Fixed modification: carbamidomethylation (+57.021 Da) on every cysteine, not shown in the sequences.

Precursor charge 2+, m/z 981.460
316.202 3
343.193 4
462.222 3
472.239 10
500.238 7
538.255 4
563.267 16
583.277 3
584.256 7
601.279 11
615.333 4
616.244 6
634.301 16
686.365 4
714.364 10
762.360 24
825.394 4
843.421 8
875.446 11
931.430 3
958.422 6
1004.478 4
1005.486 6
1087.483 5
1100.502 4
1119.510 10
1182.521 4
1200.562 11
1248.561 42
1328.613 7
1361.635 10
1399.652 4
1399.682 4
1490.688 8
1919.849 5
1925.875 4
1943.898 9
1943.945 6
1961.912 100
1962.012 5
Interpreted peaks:
ion	m/z
y4	462.222
y5	563.267
y6	634.301
y7	762.360
y8	875.446
y9	1004.478
y10	1119.510
y11	1248.561
y12	1361.635
y13	1490.688
b3	343.193
b4	472.239
b5	601.279
b6	714.364
b7	843.421
b8	958.422
b9	1087.483
b10	1200.562
b11	1328.613
b12	1399.652
b5-H2O	583.277
b5-NH3	584.256
b7-H2O	825.394
a6	686.365
precursor	1961.912
Best candidate: TQLEELEDELQATEDAK
Conf.: confident, 99%
PTMs: none; Molecular formula: C81H132N20O36; Share of listed intensity explained: 82%; Cleavages seen: 11 of 16; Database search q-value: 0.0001; Observed mass: 1960.905 Da

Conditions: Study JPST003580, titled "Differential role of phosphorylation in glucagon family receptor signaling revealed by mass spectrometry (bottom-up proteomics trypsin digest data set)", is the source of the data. The biological source of the sample is Homo sapiens. FreeStyle 293-F lysates; anti-FLAG (or streptavidin) enrichment on AssayMap Bravo; reduction, alkylation, trypsin/Lys-C digest; nanoElute C18 80 min gradient on timsTOF Pro, DDA-PASEF and DIA-PASEF; Mascot search and Skyline quantification. Proteolysis: trypsin.